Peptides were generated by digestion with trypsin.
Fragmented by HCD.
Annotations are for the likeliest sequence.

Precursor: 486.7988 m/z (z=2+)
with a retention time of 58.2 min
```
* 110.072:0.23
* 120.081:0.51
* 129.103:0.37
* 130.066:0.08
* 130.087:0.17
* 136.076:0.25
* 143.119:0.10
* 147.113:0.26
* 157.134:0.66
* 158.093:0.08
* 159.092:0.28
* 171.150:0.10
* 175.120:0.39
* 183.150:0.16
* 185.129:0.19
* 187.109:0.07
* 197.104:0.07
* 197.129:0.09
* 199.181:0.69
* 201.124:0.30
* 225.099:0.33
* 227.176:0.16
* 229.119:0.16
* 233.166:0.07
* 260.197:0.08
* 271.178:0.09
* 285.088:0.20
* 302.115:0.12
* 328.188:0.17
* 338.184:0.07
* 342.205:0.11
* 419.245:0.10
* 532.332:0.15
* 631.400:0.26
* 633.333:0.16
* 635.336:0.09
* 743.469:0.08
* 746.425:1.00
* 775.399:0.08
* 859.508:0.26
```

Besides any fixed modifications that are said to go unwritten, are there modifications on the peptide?
No modifications to list.

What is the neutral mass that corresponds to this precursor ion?
Take the m/z, subtract 1.00728, multiply what remains by 2, and you get 971.583 Da.

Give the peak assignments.
158.093 (y1-NH3); 175.120 (y1); 199.181 (a2); 227.176 (b2); 271.178 (y2-NH3); 328.188 (int IDV); 342.205 (b3); 419.245 (y3); 532.332 (y4); 631.400 (y5); 746.425 (y6); 859.508 (y7)

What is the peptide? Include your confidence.
IIDVLMLR 0.99

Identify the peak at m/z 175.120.
The peak at m/z 175.120 comes from y1, that is, the last residue (R), charge 1+.